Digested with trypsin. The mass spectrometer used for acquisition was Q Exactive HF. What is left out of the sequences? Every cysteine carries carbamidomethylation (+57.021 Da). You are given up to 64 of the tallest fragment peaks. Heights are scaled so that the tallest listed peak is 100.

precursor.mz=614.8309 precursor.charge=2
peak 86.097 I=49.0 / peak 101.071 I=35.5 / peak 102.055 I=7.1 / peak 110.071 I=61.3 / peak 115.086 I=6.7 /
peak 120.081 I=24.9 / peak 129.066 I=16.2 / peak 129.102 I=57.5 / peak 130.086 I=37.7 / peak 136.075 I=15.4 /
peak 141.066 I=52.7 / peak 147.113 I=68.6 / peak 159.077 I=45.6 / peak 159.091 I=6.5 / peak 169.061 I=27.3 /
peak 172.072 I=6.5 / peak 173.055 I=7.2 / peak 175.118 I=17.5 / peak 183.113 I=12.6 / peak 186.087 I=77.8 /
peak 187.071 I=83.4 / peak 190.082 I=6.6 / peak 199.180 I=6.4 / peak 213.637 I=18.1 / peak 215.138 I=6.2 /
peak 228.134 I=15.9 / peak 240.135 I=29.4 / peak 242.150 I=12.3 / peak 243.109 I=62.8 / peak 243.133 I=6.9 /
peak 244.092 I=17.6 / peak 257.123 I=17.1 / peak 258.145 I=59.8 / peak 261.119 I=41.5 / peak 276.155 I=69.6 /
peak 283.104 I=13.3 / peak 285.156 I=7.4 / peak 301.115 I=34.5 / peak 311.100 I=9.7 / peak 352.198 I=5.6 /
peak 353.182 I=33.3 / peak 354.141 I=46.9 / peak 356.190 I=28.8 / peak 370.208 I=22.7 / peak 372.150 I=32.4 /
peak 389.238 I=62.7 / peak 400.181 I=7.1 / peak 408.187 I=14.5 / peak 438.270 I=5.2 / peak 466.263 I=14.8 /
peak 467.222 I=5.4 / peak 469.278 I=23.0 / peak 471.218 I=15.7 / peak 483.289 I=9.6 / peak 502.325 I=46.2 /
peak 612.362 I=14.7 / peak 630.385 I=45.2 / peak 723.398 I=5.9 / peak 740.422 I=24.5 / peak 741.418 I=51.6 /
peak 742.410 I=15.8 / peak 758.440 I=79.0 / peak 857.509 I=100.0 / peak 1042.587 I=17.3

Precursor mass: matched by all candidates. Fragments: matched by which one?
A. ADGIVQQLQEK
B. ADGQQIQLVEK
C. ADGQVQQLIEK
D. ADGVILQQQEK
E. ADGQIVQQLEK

Best fit: C

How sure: high
Assigned peaks:
| m/z | ion |
|---|---|
| 147.113 | y1 |
| 276.155 | y2 |
| 389.238 | y3 |
| 502.325 | y4 |
| 630.385 | y5 |
| 758.440 | y6 |
| 857.509 | y7 |
| 1042.587 | y9 |
| 187.071 | b2 |
| 244.092 | b3 |
| 372.150 | b4 |
| 471.218 | b5 |
| 129.102 | y1-H2O |
| 130.086 | y1-NH3 |
| 258.145 | y2-H2O |
| 740.422 | y6-H2O |
| 741.418 | y6-NH3 |
| 169.061 | b2-H2O |
| 354.141 | b4-H2O |
| 159.077 | a2 |
| 173.055 | int DG |
| 186.087 | int GQ |
| 215.138 | int IE-CO |
| 228.134 | int QV |
| 242.150 | int QL |
| 243.133 | int IE |
| 257.123 | int QQ |
| 285.156 | int GQV |
| 301.115 | int DGQ |
| 356.190 | int QVQ |
| 370.208 | int QQL |
| 400.181 | int DGQV |
| 469.278 | int VQQL |
| 483.289 | int QQLI |
| 86.097 | imm(L/I) |
| 101.071 | imm(Q) |
| 102.055 | imm(E) |